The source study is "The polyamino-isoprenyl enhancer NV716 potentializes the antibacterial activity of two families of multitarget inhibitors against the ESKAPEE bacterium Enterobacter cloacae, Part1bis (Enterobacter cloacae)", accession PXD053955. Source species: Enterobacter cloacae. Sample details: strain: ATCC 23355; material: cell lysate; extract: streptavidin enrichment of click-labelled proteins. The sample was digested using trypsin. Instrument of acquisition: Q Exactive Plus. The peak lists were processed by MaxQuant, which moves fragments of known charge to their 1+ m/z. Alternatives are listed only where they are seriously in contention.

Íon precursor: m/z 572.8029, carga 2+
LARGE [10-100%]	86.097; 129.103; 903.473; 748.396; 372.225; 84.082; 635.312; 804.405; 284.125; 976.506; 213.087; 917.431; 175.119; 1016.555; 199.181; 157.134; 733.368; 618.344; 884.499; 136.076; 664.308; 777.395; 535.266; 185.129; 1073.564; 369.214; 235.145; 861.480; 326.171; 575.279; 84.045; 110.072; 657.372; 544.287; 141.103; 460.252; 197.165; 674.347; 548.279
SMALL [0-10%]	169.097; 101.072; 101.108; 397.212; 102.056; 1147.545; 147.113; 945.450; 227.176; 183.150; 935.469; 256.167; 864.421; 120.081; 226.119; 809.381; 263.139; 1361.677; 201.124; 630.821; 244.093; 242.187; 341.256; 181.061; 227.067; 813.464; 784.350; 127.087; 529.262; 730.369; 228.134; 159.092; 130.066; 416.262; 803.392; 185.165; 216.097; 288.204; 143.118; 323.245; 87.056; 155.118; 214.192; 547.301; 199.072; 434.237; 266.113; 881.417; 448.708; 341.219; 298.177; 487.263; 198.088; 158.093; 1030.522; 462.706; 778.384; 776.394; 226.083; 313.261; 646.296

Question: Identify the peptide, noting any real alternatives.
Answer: {"APDILSNATSR": 0.99}

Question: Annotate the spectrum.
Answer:
- 175.12: y1
- 434.24: y4
- 548.28: y5
- 635.31: y6
- 748.40: y7
- 861.48: y8
- 976.51: y9
- 1073.56: y10
- 169.10: b2
- 284.13: b3
- 397.21: b4
- 158.09: y1-NH3
- 266.11: b3-H2O
- 141.10: a2
- 369.21: a4
- 326.17: int(PDI)
- 86.10: immonium L/I
- 87.06: immonium N

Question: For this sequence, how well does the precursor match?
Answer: The calculated m/z comes out at 572.8015, for an error of +2.5 ppm.

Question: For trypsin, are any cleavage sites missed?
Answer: No.